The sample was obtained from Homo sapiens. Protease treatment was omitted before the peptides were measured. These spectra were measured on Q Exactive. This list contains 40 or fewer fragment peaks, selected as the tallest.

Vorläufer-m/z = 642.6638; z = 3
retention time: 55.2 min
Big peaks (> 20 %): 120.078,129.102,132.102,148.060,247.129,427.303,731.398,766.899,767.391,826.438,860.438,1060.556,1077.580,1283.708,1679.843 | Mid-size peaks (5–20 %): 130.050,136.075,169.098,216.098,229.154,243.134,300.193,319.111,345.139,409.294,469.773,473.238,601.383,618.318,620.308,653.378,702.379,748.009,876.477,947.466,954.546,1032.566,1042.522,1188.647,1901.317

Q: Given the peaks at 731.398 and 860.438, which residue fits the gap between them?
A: Gap 129.040: glutamate (E), residue mass 129.043.

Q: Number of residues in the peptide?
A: 15 residues.

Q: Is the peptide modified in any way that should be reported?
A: No modifications to list.

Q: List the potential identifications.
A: {"FRWQLESLKSQEFVE": "99%"}

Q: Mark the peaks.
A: 148.060 = y1 +E | 247.129 = y2 +V | 618.318 = b4 | 731.398 = b5 +L | 860.438 = b6 +E | 947.466 = b7 +S | 1060.556 = b8 +L | 1188.647 = b9 +K | 702.379 = b11++ +SQ | 766.899 = b12++ +E | 1679.843 = b13 +F | 130.050 = y1-H2O | 473.238 = b3-NH3 | 1032.566 = a8 | 216.098 = int SQ | 243.134 = int LE | 345.139 = int SQE | 120.078 = immonium F